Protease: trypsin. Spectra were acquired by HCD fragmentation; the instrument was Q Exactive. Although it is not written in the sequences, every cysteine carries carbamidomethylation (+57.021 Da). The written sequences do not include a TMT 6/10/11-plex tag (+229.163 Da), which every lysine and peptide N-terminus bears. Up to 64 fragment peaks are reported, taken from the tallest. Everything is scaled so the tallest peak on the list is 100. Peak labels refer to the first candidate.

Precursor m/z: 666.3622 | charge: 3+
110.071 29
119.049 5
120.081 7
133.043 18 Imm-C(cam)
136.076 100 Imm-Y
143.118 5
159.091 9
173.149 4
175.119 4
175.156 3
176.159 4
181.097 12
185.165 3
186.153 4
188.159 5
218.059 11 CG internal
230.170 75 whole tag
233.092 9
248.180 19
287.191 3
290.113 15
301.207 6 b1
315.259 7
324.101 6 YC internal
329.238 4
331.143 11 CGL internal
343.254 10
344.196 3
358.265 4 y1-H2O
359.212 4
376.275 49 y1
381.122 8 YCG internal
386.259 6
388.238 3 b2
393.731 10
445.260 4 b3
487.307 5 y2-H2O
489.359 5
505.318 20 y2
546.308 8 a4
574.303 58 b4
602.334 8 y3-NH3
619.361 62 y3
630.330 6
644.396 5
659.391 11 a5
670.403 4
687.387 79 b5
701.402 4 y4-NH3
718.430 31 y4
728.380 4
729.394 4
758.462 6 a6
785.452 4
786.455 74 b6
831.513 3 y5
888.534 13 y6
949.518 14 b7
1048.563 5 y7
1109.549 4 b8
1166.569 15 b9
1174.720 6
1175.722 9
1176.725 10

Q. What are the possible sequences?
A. ASGEIVYCGLVNEK, 99%

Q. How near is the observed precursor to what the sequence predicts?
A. The theoretical value, m/z 666.3641, yields a relative error of -2.9 ppm.

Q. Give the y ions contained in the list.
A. y1, y2, y3, y4, y5, y6 and y7.

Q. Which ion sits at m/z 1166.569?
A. m/z 1166.569 represents b9, namely the first 9 residues (ASGEIVYCG), charge 1+.